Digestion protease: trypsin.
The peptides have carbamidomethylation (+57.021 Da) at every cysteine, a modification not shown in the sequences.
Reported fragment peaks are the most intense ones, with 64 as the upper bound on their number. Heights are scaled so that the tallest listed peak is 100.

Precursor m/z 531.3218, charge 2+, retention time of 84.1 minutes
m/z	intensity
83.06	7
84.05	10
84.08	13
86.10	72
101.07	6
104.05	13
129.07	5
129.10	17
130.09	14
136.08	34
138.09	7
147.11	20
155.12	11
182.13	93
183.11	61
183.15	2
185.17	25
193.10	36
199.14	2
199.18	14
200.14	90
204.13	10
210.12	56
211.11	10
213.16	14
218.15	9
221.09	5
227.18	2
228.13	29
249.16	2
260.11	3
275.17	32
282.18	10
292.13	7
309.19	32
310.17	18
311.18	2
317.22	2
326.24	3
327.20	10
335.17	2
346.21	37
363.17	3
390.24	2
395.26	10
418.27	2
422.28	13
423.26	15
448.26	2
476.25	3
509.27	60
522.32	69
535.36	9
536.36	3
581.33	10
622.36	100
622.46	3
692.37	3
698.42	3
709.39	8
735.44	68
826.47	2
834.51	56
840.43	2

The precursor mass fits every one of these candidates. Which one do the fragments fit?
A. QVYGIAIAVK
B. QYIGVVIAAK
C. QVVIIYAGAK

Choice C, QVVIIYAGAK. Count the b and y ions that match: 4 for A, 3 for B and 10 for C.

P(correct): 0.99
Annotated peaks: immonium Q-17 (84.05); immonium K-17 (84.08); immonium L/I (86.10); a(1) (101.07); internal AG (129.07); y(1)-18 (129.10); y(1)-17 (130.09); immonium Y (136.08); y(1) (147.11); internal VI-28 (185.17); internal VV (199.14); internal II-28 (199.18); a(2) (200.14); b(2)-18 (210.12); b(2)-17 (211.11); internal VI (213.16); y(2) (218.15); internal II (227.18); b(2) (228.13); y(3) (275.17); internal YAG (292.13); b(3)-18 (309.19); b(3)-17 (310.17); internal VII (326.24); b(3) (327.20); y(4) (346.21); internal YAGA (363.17); internal IIY (390.24); b(4)-18 (422.28); b(4)-17 (423.26); y(5) (509.27); parent-18^2+ (522.32); b(5)-18 (535.36); y(6) (622.36); y(7) (735.44); y(8) (834.51)